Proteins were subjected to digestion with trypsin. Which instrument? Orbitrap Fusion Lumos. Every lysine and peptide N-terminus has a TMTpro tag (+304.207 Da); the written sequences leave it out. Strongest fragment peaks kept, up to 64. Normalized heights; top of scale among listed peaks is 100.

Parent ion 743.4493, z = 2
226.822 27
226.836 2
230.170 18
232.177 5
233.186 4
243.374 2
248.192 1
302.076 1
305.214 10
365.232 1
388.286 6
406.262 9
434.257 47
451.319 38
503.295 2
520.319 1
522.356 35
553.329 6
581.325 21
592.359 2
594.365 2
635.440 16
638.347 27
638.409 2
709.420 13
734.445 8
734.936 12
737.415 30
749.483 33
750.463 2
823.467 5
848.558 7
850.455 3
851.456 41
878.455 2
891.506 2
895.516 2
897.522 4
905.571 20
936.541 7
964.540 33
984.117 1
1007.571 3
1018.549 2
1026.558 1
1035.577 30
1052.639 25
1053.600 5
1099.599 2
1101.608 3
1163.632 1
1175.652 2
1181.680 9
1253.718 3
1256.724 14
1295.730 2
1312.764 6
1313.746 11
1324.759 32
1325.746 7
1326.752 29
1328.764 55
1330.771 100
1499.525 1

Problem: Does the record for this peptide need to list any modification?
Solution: No modifications to list.

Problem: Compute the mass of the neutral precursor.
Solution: 1484.884 Da; that is (m/z − 1.00728) times 2.

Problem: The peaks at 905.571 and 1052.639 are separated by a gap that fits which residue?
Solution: Gap of 147.068 observed, consistent with residue mass 147.068 for phenylalanine (F).

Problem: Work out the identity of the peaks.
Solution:
451.319 y1
522.356 y2
635.440 y3
749.483 y4
848.558 y5
905.571 y6
1052.639 y7
434.257 b1
581.325 b2
638.347 b3
737.415 b4
851.456 b5
964.540 b6
1035.577 b7
1018.549 b7-NH3
406.262 a1
553.329 a2
709.420 a4
823.467 a5
936.541 a6
734.445 prec-H2O++
734.936 prec-NH3++
305.214 tag ion

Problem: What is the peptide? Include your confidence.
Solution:
1) EFGVNLAK: near certain

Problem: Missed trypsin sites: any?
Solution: None.

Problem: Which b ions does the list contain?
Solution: b1, b2, b3, b4, b5, b6 and b7.